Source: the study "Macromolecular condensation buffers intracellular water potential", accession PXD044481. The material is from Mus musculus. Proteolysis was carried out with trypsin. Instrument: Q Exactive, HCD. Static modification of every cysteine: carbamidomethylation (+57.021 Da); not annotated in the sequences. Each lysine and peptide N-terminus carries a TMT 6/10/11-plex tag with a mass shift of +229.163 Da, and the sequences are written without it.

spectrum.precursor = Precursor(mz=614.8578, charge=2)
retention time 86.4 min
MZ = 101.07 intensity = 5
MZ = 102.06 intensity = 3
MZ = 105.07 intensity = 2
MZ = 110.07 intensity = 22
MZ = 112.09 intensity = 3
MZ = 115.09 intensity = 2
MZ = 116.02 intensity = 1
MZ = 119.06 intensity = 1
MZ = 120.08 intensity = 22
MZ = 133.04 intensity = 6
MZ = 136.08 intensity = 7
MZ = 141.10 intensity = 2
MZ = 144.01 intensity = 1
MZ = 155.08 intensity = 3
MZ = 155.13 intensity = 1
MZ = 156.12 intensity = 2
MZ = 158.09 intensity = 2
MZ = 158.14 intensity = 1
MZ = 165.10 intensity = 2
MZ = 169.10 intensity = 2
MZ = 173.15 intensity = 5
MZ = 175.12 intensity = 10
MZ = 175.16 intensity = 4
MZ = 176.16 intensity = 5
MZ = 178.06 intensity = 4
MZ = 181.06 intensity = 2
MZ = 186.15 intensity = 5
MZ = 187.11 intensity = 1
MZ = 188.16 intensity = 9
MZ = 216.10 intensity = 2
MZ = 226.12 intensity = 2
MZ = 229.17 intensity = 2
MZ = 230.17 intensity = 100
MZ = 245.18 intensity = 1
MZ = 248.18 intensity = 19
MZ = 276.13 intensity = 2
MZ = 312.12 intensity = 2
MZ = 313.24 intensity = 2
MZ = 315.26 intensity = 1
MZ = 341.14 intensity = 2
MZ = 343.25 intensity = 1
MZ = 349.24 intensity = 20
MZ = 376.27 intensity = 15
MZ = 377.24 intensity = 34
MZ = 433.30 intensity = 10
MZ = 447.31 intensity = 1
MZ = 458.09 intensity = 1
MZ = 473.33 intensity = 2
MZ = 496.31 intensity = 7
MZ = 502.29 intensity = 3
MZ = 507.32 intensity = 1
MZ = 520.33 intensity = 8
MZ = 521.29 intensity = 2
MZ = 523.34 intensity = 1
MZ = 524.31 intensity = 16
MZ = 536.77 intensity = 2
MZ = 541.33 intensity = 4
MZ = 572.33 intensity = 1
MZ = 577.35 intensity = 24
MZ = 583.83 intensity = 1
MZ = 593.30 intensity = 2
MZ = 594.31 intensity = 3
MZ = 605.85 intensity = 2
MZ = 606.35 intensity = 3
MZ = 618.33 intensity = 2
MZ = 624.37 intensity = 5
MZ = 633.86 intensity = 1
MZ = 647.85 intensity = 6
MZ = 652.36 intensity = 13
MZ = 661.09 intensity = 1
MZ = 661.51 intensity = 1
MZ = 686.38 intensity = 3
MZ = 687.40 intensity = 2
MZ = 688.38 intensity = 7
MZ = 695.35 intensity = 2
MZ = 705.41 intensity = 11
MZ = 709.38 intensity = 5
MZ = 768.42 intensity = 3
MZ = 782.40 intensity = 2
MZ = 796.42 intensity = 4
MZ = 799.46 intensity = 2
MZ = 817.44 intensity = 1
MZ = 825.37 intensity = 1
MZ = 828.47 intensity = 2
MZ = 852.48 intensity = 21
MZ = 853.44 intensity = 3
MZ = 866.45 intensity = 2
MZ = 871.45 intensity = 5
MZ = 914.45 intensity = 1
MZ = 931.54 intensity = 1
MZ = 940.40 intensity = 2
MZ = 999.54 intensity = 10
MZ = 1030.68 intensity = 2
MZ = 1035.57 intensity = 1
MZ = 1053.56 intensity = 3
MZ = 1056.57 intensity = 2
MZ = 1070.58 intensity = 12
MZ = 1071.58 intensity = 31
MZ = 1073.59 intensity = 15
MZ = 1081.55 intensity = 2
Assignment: FFQGSGK, probability 99%
Modifications: only the fixed ones; Calculated monoisotopic mass: 1227.7018 Da; Mass error: -0.6 ppm; Explained intensity: 54%; Backbone bonds with an ion: 6 of 6; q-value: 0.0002; Protein: Protein FAM110C (Fam110c, Q8VE94); Residues: 126-132; Species: Mus musculus
Ion assignments: [(101.07, "Q immonium"), (120.08, "F immonium"), (230.17, "intact tag"), (349.24, "a1"), (376.27, "y1"), (377.24, "b1"), (433.30, "y2"), (496.31, "a2"), (520.33, "y3"), (524.31, "b2"), (577.35, "y4"), (605.85, "precursor-18^2"), (606.35, "precursor-17^2"), (624.37, "a3"), (652.36, "b3"), (687.40, "y5-18"), (688.38, "y5-17"), (705.41, "y5"), (709.38, "b4"), (768.42, "a5"), (796.42, "b5"), (852.48, "y6"), (853.44, "b6")]